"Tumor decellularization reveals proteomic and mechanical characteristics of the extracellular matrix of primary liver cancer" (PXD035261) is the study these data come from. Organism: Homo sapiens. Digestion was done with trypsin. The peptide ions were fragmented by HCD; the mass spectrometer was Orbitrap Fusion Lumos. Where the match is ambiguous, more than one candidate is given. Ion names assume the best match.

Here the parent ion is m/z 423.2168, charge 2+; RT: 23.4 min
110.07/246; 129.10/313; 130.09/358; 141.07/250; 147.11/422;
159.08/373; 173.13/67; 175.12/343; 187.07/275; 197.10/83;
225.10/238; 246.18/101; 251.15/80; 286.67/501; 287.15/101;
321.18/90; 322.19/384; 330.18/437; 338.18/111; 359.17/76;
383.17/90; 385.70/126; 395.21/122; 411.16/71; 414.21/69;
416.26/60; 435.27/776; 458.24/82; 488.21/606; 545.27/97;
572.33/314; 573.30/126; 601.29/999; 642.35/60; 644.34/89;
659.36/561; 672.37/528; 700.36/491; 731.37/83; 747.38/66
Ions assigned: 435.27: y3 | 659.36: y5 | 286.67: y4 2+ | 330.18: y5 2+ | 322.19: y2 | 159.08: a2 | 175.12: y1 | 572.33: y4 | 187.07: b2 | 110.07: imm. H | 225.10: int. SH | 385.70: y6-H2O 2+ | 338.18: int. SHL | 383.17: a4 | 321.18: y5-H2O 2+ | 197.10: int. SH-CO | 251.15: int. HL | 411.16: b4 | 414.21: p-H2O 2+
Likeliest peptide: GESHLFR, confident
Molecular formula: C37H56N12O11; Monoisotopic mass: 844.4192 Da; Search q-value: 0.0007; Protein: Collagen alpha-1(VI) chain (COL6A1, P12109); Location: 999-1005; Species: Homo sapiens; Termini: one end was not made by the enzyme